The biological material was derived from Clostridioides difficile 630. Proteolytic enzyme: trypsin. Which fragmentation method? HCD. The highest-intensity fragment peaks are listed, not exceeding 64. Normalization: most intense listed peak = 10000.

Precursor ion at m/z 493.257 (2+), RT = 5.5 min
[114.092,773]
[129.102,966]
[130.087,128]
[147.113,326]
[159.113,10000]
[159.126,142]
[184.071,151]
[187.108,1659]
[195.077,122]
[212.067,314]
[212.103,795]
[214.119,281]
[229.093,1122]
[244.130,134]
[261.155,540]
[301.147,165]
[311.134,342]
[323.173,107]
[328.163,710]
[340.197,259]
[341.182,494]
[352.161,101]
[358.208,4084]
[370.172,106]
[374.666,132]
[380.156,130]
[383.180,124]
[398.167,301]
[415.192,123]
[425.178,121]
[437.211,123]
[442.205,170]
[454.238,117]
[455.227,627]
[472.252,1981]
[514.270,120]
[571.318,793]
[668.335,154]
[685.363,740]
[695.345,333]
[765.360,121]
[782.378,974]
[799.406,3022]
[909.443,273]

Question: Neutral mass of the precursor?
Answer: That works out to 984.499 Da: (m/z − 1.00728) × 2.

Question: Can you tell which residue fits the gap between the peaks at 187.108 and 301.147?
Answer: The gap comes to 114.039. The residue that fits is asparagine (N), residue mass 114.043.

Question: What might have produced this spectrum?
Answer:
1. SVNNVNPNK: secure

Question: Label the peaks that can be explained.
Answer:
* 147.113 = y1
* 261.155 = y2
* 358.208 = y3
* 472.252 = y4
* 571.318 = y5
* 685.363 = y6
* 799.406 = y7
* 187.108 = b2
* 301.147 = b3
* 415.192 = b4
* 129.102 = y1-H2O
* 130.087 = y1-NH3
* 244.130 = y2-NH3
* 340.197 = y3-H2O
* 341.182 = y3-NH3
* 454.238 = y4-H2O
* 455.227 = y4-NH3
* 668.335 = y6-NH3
* 782.378 = y7-NH3
* 398.167 = b4-NH3
* 159.113 = a2
* 212.103 = int(NP)
* 214.119 = int(VN)
* 229.093 = int(NN)
* 328.163 = int(VNN)
* 442.205 = int(NNVN)

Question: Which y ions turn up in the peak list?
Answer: y1, y2, y3, y4, y5, y6 and y7.

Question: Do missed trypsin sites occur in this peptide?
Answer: No, none.

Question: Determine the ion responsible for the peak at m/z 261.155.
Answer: The annotation at m/z 261.155 is y2, which stands for the last 2 residues (NK), charge 1+.